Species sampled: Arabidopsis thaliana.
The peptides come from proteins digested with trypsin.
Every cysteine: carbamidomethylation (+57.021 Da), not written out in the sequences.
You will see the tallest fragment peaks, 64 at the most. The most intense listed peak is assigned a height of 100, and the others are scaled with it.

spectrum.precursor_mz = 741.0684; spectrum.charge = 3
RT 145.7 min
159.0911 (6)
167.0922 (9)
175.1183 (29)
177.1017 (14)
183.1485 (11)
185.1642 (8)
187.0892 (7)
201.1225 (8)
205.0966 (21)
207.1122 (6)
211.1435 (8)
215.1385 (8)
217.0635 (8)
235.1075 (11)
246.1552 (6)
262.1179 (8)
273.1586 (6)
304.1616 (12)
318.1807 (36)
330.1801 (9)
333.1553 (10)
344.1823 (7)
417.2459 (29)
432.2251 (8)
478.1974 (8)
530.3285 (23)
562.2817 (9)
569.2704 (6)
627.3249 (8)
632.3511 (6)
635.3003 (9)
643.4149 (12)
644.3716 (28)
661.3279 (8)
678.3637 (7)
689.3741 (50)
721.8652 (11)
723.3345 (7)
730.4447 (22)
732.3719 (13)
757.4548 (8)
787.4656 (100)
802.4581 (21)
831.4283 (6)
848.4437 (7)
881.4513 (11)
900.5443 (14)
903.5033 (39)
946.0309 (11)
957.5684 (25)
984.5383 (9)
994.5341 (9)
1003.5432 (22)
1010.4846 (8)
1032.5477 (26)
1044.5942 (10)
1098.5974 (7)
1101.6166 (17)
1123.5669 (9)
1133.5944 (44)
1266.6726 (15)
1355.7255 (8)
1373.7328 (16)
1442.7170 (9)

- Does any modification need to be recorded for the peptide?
  None to report.

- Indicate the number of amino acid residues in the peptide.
  The peptide has 23 residues.

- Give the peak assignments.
  175.1183	y1+ +R
304.1616	y2+ +E
530.3285	y4+ +LL
643.4149	y5+ +L
730.4447	y6+ +S
787.4656	y7+ +G
900.5443	y8+ +L
957.5684	y9+ +G
1044.5942	y10+ +S
1101.6166	y11+ +G
1373.7328	y15+
205.0966	b2+ +GF
318.1807	b3+ +L
417.2459	b4+ +V
678.3637	b6+ +FN
1355.7255	y15-H2O+
187.0892	b2-H2O+
661.3279	b6-NH3+
732.3719	b7-NH3+
831.4283	b8-NH3+
177.1017	a2+
201.1225	int. SL
262.1179	int. FN
333.1553	int. FNA
432.2251	int. VFNA

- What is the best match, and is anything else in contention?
  GFLVFNAVGGGTGSGLGSLLLER - 99%

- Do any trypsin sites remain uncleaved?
  No missed sites.

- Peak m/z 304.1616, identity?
  The peak at m/z 304.1616 comes from y2+, that is, the last 2 residues (ER), charge 1+.